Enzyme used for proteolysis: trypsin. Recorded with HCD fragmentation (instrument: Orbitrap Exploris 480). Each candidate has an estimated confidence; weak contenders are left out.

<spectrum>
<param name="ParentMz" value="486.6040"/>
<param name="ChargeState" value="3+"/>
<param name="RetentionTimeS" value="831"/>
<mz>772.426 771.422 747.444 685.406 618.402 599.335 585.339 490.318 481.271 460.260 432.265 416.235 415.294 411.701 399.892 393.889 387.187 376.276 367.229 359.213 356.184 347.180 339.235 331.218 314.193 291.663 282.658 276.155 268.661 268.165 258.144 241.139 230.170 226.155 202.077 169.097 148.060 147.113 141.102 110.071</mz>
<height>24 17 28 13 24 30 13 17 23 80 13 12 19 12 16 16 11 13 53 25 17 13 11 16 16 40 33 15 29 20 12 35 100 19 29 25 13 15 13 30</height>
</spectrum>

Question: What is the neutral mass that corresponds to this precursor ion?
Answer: 1456.790 Da, found by subtracting 1.00728 from the m/z and multiplying the difference by 3.

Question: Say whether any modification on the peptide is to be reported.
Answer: Yes. To be listed: a TMT 6/10/11-plex tag on the N-terminus and a TMT 6/10/11-plex tag on K6.

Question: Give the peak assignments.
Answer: y(1) +E 148.060, y(3) +K[+229.1629]L 618.402, y(4) +E 747.444, b(1) +[+229.1629]-H 367.229, b(2) +N 481.271, b(2)++ 241.139, b(3)++ +T 291.663, b(4)++ +E 356.184, b(6)++ +EK[+229.1629] 599.335, b(3)-H2O++ 282.658, b(4)-H2O++ 347.180, b(5)-H2O++ 411.701, a(1) 339.235, imm H 110.071, intact tag 230.170

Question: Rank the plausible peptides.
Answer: [+229.1629]-HNTEEK[+229.1629]LE, 99%

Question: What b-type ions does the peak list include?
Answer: b1, b2, b3, b4 and b6.

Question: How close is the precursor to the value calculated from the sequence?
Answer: The error is -1.8 ppm relative to the theoretical m/z of 486.6049.

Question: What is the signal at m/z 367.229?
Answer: The peak at m/z 367.229 is assigned to b(1), which represents the first residue (H), charge 1+.